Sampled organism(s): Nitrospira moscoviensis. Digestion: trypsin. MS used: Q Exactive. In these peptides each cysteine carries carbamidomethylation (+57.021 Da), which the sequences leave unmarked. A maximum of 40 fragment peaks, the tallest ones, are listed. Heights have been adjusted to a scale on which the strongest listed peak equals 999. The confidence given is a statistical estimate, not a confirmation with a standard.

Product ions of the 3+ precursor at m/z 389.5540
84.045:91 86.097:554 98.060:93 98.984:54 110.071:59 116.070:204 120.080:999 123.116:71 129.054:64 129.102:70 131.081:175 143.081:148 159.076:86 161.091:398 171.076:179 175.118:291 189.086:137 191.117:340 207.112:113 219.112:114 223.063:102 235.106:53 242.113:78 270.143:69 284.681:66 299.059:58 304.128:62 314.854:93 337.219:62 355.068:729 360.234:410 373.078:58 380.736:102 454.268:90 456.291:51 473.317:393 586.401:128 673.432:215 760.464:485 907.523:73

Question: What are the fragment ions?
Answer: 175.118 is y1; 360.234 is y3; 473.317 is y4; 586.401 is y5; 673.432 is y6; 337.219 is y6++; 760.464 is y7; 380.736 is y7++; 907.523 is y8; 454.268 is y8++; 189.086 is b2; 456.291 is y4-NH3; 171.076 is b2-H2O; 242.113 is b3-H2O; 161.091 is a2; 131.081 is int SA-CO; 159.076 is int SA; 191.117 is int AF-CO; 207.112 is int FS-CO; 219.112 is int AF; 235.106 is int FS; 86.097 is imm(L/I); 120.080 is imm(F)

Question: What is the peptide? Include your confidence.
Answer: TSAFSSLIGKR, probability 99%

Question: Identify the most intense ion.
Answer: That's imm(F) at m/z 120.080, in other words the immonium ion of phenylalanine.

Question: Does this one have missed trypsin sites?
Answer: The sequence shows 1: after K10.